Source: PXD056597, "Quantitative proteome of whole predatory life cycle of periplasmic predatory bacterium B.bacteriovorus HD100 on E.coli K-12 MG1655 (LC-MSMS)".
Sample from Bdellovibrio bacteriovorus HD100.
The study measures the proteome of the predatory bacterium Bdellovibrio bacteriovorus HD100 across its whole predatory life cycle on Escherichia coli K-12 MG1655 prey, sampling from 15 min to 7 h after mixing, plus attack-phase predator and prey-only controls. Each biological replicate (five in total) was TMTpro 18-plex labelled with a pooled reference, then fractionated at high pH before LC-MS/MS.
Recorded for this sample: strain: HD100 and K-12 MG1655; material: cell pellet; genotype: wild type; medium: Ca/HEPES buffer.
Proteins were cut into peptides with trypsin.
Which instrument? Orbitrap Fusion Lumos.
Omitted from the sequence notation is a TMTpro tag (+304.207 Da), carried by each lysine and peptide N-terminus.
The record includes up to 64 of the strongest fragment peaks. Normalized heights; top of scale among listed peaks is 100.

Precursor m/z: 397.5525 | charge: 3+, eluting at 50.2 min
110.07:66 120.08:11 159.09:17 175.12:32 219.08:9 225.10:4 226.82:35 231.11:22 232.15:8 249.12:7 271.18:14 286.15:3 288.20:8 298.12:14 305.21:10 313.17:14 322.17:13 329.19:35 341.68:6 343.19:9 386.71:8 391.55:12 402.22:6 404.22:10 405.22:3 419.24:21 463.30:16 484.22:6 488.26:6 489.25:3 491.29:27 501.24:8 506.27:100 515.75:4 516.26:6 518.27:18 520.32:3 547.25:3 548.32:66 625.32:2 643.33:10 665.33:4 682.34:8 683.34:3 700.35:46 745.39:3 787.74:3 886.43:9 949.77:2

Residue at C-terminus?
Residue: arginine (R).

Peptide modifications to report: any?
No, none.

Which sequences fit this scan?
#1 WGHSMLR [99%]

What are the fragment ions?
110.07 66 Imm-H
120.08 11 none
159.09 17 Imm-W
175.12 32 y1+
219.08 9 internal SM
225.10 4 internal HS
226.82 35 none
231.11 22 none
232.15 8 none
249.12 7 none
271.18 14 y2-NH3+
286.15 3 none
288.20 8 y2+
298.12 14 none
305.21 10 tag ion
313.17 14 y5-H2O++
322.17 13 y5++
329.19 35 none
341.68 6 y6-H2O++
343.19 9 b3++
386.71 8 b4++
391.55 12 p-H2O+++
402.22 6 y3-NH3+
404.22 10 none
405.22 3 none
419.24 21 y3+
463.30 16 a1+
484.22 6 none
488.26 6 y4-H2O+
489.25 3 y4-NH3+
491.29 27 b1+
501.24 8 none
506.27 100 y4+
515.75 4 none
516.26 6 none
518.27 18 none
520.32 3 a2+
547.25 3 none
548.32 66 b2+
625.32 2 y5-H2O+
643.33 10 y5+
665.33 4 none
682.34 8 y6-H2O+
683.34 3 none
700.35 46 y6+
745.39 3 none
787.74 3 none
886.43 9 none
949.77 2 none

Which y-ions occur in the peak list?
y1, y2, y3, y4, y5 and y6.

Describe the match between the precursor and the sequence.
A theoretical m/z of 397.5523 puts the error at +0.5 ppm.

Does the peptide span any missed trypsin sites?
It has none.